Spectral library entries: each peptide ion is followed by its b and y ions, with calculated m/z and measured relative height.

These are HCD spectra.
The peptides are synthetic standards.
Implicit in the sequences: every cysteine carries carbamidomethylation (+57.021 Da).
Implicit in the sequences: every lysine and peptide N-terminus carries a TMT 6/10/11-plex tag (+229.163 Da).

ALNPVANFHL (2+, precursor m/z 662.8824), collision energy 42
269.161	31	y2
301.207	19	b1
414.291	22	b2
416.229	3	y3
528.334	100	b3
530.272	2	y4
625.387	10	b4
724.456	17	b5
795.493	15	b6
909.536	19	b7
1056.604	2	b8

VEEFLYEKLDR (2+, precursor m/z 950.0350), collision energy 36
175.119	100	y1
329.239	50	b1
458.281	25	b2
587.324	45	b3
721.398	10	y9++
734.392	20	b4
760.488	15	y4
847.476	15	b5
862.979	85	b10++
1052.594	15	y6
1139.582	15	b7
1165.678	15	y7
1312.746	30	y8
1441.789	15	y9
1570.831	35	y10
1724.951	55	b10

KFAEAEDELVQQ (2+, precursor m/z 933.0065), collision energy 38
147.076	5	y1
275.135	4	y2
567.832	10	b6++
587.428	8	b1
616.330	3	y5
625.345	84	b7++
689.866	100	b8++
734.497	4	b2
746.408	22	b9++
795.943	3	b10++
805.534	3	b3
934.576	6	b4
1005.613	3	b5
1134.656	2	b6
1249.683	10	b7
1378.725	9	b8
1491.810	3	b9

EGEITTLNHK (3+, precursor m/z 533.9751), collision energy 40
257.171	42	y2++
314.192	10	y3++
359.213	10	b1
370.734	2	y4++
376.276	100	y1
416.234	8	b2
513.335	46	y2
545.277	78	b3
627.378	27	y3
658.361	39	b4
740.462	8	y4
759.409	25	b5
841.509	3	y5
860.456	20	b6
1087.583	5	b8

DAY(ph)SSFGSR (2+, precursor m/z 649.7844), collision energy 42
175.119	100	y1
262.151	21	y2
319.172	35	y3
345.197	95	b1
416.234	49	b2
466.241	25	y4
553.273	14	y5
640.305	15	y6
659.264	34	b3
746.296	22	b4
833.328	26	b5
883.335	5	y7
954.372	47	y8
980.396	4	b6
1037.418	7	b7

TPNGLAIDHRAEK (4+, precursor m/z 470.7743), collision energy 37
290.510	3	y5+++
328.852	2	y6+++
331.218	30	b1
366.547	3	y7+++
366.732	3	y4++
376.276	12	y1
390.226	3	y8+++
435.261	100	y5++
492.775	23	y6++
505.318	2	y2
542.314	6	b3
549.317	29	y7++
576.355	8	y3
584.835	69	y8++
599.335	49	b4
641.377	5	y9++
669.888	7	y10++
712.419	6	b5
726.910	1	y11++
783.456	4	b6

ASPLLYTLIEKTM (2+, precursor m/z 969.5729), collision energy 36
301.207	69	b1
388.239	100	b2
598.376	48	b4
608.364	40	y3
711.460	52	b5
737.406	37	y4
844.524	33	b11++
850.491	32	y5
874.524	27	b6
895.047	19	b12++
963.575	19	y6
975.571	21	b7
1064.622	16	y7
1088.655	16	b8
1201.739	14	b9
1227.686	35	y8

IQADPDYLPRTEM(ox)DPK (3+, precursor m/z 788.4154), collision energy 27
343.254	14	b1
376.276	3	y1
471.313	5	b2
473.328	100	y2
542.350	3	b3
588.355	1	y3
609.821	2	y8++
657.377	77	b4
699.883	3	b10++
735.391	3	y4
747.895	52	y10++
814.928	4	b12++
853.935	65	y12++
869.457	26	b6
911.448	2	y13++
945.959	50	b14++
946.967	24	y14++
1010.996	4	y15++
1032.520	1	b7
1145.604	2	b8

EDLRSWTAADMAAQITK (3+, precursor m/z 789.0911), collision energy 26
376.276	20	y1
474.240	40	b2
477.323	60	y2
590.407	40	y3
687.846	100	b10++
753.366	20	b11++
824.404	40	b13++
888.433	40	b14++
944.975	20	b15++
946.517	40	y15++

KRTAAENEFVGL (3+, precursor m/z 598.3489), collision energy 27
132.102	14	y1
189.123	41	y2
288.192	10	y3
558.351	3	b6++
615.372	5	b7++
679.893	81	b8++
753.427	100	b9++
802.962	43	b10++
831.472	15	b11++

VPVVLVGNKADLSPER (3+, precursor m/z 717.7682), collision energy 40
175.119	45	y1
304.162	2	y2
329.239	100	b1
401.214	12	y3
426.291	3	b2
488.246	10	y4
525.360	17	b3
572.830	2	y8++
601.330	72	y5
624.428	22	b4
629.851	4	y9++
658.362	12	y10++
682.955	2	b9++
707.896	11	y11++
716.357	9	y6
737.512	13	b5
764.438	12	y12++
775.987	14	b11++
787.394	9	y7
813.972	15	y13++
832.529	3	b12++
836.581	4	b6
863.507	6	y14++
876.045	5	b13++
893.602	2	b7
912.033	58	y15++
989.093	3	b15++
1144.652	3	y8
1258.695	7	y9
1315.717	23	y10
1414.785	15	y11
1527.869	9	y12
1626.938	4	y13

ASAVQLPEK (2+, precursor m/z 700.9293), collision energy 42
301.207	53	b1
358.231	2	y4++
376.276	71	y1
388.239	58	b2
459.276	84	b3
505.318	9	y2
558.345	61	b4
602.371	100	y3
686.403	81	b5
715.455	18	y4
799.488	19	b6
843.514	6	y5
942.582	3	y6
1013.619	2	y7
1025.583	1	b8
1100.651	2	y8